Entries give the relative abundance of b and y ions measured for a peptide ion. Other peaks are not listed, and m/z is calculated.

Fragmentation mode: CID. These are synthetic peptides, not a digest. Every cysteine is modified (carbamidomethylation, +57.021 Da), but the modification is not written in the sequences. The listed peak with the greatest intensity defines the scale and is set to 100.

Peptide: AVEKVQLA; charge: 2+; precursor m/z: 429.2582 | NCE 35
171.113 | 32 b2 / 203.139 | 13 y2 / 300.155 | 6 b3 /
328.192 | 5 b6^2 / 331.198 | 3 y3 / 344.205 | 2 y6^2 /
384.734 | 87 b7^2 / 393.740 | 12 y7^2 / 527.319 | 5 b5 /
558.361 | 11 y5 / 655.377 | 32 b6 / 687.404 | 100 y6 /
768.461 | 12 b7

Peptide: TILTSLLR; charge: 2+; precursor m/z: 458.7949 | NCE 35
215.139 | 43 b2 / 288.203 | 4 y2 / 328.223 | 10 b3 /
351.729 | 4 y6^2 / 401.287 | 6 y3 / 408.271 | 1 y7^2 /
429.271 | 5 b4 / 488.319 | 8 y4 / 589.367 | 18 y5 /
629.387 | 2 b6 / 702.451 | 100 y6 / 742.471 | 1 b7

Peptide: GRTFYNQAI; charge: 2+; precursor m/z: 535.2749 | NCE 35
203.139 | 5 y2 / 313.158 | 1 b5^2 / 331.198 | 1 y3 /
434.209 | 6 b7^2 / 445.241 | 5 y4 / 462.246 | 15 b4 /
469.728 | 100 b8^2 / 608.304 | 2 y5 / 625.309 | 7 b5 /
739.352 | 4 b6 / 856.420 | 1 y7 / 867.411 | 12 b7 /
938.448 | 11 b8

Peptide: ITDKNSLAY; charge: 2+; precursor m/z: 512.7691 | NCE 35
182.081 | 53 y1 / 215.139 | 20 b2 / 253.118 | 42 y2 /
330.166 | 3 b3 / 366.202 | 2 y3 / 386.714 | 4 b7^2 /
405.703 | 1 y7^2 / 422.232 | 30 b8^2 / 453.234 | 2 y4 /
456.227 | 6 y8^2 / 458.261 | 2 b4 / 567.277 | 1 y5 /
572.304 | 2 b5 / 659.336 | 4 b6 / 695.372 | 5 y6 /
772.420 | 68 b7 / 810.399 | 61 y7 / 843.457 | 100 b8 /
911.447 | 14 y8

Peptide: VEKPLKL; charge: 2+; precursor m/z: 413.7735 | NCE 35
132.102 | 6 y1 / 229.118 | 45 b2 / 260.197 | 11 y2 /
299.718 | 20 y5^2 / 348.226 | 65 b6^2 / 357.213 | 37 b3 /
364.239 | 14 y6^2 / 373.281 | 3 y3 / 454.266 | 2 b4 /
470.334 | 61 y4 / 567.350 | 14 b5 / 598.429 | 100 y5 /
695.445 | 16 b6 / 727.471 | 18 y6

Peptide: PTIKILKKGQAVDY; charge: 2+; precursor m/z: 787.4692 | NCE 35
397.779 | 10 b7^2 / 440.287 | 8 b4 / 490.337 | 13 b9^2 /
553.371 | 10 b5 / 554.366 | 5 b10^2 / 589.885 | 8 b11^2 /
631.877 | 5 y11^2 / 639.419 | 41 b12^2 / 666.455 | 13 b6 /
688.419 | 15 y12^2 / 696.932 | 100 b13^2 / 738.943 | 5 y13^2 /
780.389 | 3 y7 / 908.484 | 15 y8 / 922.645 | 8 b8 /
1021.568 | 23 y9 / 1107.725 | 3 b10 / 1134.652 | 15 y10 /
1262.747 | 5 y11

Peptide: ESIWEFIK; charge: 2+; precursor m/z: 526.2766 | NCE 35
217.082 | 2 b2 / 260.197 | 13 y2 / 330.166 | 3 b3 /
361.697 | 6 y5^2 / 407.265 | 55 y3 / 418.239 | 26 y6^2 /
461.755 | 3 y7^2 / 516.245 | 18 b4 / 536.308 | 97 y4 /
722.387 | 100 y5 / 835.471 | 8 y6 / 905.440 | 5 b7 /
922.503 | 2 y7

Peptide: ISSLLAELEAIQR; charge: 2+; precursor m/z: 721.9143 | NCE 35
288.155 | 5 b3 / 303.178 | 36 y2 / 365.216 | 3 y6^2 /
401.239 | 15 b4 / 416.262 | 49 y3 / 487.299 | 96 y4 /
514.324 | 19 b5 / 521.798 | 3 y9^2 / 578.340 | 1 y10^2 /
585.361 | 16 b6 / 616.341 | 85 y5 / 621.856 | 9 y11^2 /
665.372 | 3 y12^2 / 714.403 | 4 b7 / 729.425 | 47 y6 /
827.487 | 31 b8 / 858.468 | 74 y7 / 929.505 | 100 y8 /
956.530 | 41 b9 / 1027.567 | 38 b10 / 1042.589 | 31 y9 /
1140.651 | 36 b11 / 1155.673 | 3 y10 / 1242.705 | 4 y11 /
1268.710 | 13 b12

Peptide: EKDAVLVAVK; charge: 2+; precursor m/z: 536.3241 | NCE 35
317.218 | 33 y3 / 416.287 | 22 y4 / 471.803 | 33 y9^2 /
529.371 | 67 y5 / 628.439 | 22 y6 / 699.476 | 22 y7 /
814.503 | 100 y8

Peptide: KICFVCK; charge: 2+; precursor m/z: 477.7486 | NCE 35
147.113 | 5 y1 / 242.186 | 5 b2 / 307.143 | 24 y2 /
357.159 | 2 y5^2 / 402.217 | 4 b3 / 406.212 | 7 y3 /
413.701 | 4 y6^2 / 549.285 | 4 b4 / 553.280 | 19 y4 /
648.354 | 23 b5 / 713.311 | 100 y5 / 808.384 | 23 b6 /
826.395 | 91 y6

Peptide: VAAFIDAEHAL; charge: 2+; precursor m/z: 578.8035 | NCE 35
171.113 | 7 b2 / 203.139 | 4 y2 / 242.150 | 20 b3 /
328.156 | 2 y6^2 / 340.198 | 14 y3 / 384.698 | 3 y7^2 /
389.218 | 22 b4 / 458.232 | 9 y8^2 / 469.241 | 15 y4 /
477.738 | 22 b9^2 / 493.751 | 19 y9^2 / 502.302 | 32 b5 /
513.256 | 100 b10^2 / 529.269 | 52 y10^2 / 540.278 | 21 y5 /
617.329 | 12 b6 / 655.305 | 89 y6 / 688.366 | 7 b7 /
768.389 | 72 y7 / 817.409 | 11 b8 / 915.457 | 41 y8 /
954.468 | 13 b9 / 986.494 | 58 y9 / 1025.505 | 14 b10 /
1057.531 | 7 y10

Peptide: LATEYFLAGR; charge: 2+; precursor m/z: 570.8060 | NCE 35
175.119 | 4 y1 / 185.128 | 10 b2 / 232.140 | 28 y2 /
286.176 | 10 b3 / 303.178 | 39 y3 / 363.700 | 2 y6^2 /
415.219 | 13 b4 / 416.262 | 40 y4 / 428.222 | 2 y7^2 /
478.745 | 83 y8^2 / 514.264 | 3 y9^2 / 563.330 | 62 y5 /
578.282 | 8 b5 / 725.350 | 18 b6 / 726.393 | 100 y6 /
838.435 | 21 b7 / 855.436 | 26 y7 / 909.472 | 26 b8 /
956.484 | 76 y8 / 966.493 | 5 b9 / 1027.521 | 6 y9